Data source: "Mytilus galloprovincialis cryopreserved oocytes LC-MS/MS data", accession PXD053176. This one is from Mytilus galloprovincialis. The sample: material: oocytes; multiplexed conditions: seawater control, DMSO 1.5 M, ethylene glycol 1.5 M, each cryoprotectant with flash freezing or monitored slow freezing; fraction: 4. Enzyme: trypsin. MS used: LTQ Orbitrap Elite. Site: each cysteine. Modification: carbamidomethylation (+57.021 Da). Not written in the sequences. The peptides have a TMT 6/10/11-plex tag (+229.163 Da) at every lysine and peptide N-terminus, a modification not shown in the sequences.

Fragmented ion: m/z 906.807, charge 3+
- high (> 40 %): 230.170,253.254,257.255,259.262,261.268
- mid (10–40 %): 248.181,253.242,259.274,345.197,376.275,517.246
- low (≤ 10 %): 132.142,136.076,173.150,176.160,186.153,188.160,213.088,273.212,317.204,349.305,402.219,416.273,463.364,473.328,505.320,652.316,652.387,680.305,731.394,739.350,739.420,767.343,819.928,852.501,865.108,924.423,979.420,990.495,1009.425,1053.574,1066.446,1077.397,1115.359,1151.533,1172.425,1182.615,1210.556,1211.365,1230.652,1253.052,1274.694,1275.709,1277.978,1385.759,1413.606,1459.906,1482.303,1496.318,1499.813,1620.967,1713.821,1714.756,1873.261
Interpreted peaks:
mz,ion
376.275,y1+
505.320,y2+
652.387,y3+
739.420,y4+
852.501,y5+
1053.574,y7+
1182.615,y8+
345.197,b1+
402.219,b2+
517.246,b3+
680.305,b4+
767.343,b5+
979.420,b7+
1066.446,b8+
990.495,b14++
317.204,a1+
652.316,a4+
739.350,a5+
136.076,imm Y
230.170,cleaved tag
Proposed sequence: N(deam)GDYSPDSIKESNISFEK - very high, 99%
Chemical formula: C111[13C]12H191N24[15N]3O41
Intensity explained: 29%
Backbone bonds with an ion: 14 of 17
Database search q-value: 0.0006
Taxon: Mytilus galloprovincialis
Observed mass: 2717.399 Da